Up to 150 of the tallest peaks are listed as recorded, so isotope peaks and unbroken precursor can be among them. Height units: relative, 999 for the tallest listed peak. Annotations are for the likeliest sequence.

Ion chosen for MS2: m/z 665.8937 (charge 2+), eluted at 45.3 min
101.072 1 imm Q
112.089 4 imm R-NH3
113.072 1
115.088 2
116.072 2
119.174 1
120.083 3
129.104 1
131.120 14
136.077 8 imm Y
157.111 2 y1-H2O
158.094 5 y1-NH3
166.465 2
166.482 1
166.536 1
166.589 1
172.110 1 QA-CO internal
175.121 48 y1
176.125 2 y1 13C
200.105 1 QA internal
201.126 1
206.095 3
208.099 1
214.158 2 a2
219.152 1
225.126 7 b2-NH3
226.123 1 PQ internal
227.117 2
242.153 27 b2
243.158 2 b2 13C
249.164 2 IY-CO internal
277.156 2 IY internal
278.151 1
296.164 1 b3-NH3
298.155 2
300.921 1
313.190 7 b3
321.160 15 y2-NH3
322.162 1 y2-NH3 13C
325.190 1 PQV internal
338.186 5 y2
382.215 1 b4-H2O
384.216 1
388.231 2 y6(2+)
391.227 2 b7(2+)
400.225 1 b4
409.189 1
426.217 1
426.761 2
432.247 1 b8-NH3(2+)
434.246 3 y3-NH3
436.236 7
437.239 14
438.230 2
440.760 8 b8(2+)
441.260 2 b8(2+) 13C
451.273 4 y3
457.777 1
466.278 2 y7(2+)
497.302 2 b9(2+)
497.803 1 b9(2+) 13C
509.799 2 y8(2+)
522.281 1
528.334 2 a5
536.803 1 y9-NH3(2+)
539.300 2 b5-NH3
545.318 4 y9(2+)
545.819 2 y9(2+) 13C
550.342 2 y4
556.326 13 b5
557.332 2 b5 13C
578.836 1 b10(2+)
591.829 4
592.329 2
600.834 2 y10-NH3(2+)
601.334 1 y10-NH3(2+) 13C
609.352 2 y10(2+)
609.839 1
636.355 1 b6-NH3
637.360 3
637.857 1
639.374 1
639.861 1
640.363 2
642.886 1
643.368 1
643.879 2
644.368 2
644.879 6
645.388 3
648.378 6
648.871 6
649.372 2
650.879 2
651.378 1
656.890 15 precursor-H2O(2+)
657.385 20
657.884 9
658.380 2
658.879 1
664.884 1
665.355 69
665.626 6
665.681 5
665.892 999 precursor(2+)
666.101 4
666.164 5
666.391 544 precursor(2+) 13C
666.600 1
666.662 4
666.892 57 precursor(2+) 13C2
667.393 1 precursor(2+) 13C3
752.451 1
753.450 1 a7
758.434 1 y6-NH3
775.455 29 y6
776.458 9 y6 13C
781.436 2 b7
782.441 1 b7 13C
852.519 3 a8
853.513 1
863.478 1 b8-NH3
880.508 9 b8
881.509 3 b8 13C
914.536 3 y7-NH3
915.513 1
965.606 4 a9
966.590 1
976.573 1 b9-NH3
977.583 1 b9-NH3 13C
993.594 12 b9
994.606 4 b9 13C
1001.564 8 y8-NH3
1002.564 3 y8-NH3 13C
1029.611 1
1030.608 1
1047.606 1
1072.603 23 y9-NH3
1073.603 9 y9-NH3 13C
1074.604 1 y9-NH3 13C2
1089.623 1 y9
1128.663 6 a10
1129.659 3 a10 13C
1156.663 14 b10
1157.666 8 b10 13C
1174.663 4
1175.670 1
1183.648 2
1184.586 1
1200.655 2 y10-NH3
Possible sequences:
1) LQASRPQVIYR: 0.99
Formula: C59H99N19O16
Calculated mass: 1329.7517 Da
Precursor error: +15.9 ppm
Explained intensity: 88%
Backbone bonds with an ion: 9 of 10
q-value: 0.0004
Measured neutral mass: 1329.773 Da

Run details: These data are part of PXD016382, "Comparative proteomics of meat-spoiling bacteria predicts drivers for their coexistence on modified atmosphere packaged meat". Sample details: material: bacterial cells; medium: meat simulation medium; time: exponential growth phase. Peptides were produced with trypsin as the protease. The measurements used Q Exactive HF-X as the mass spectrometer and HCD for fragmentation.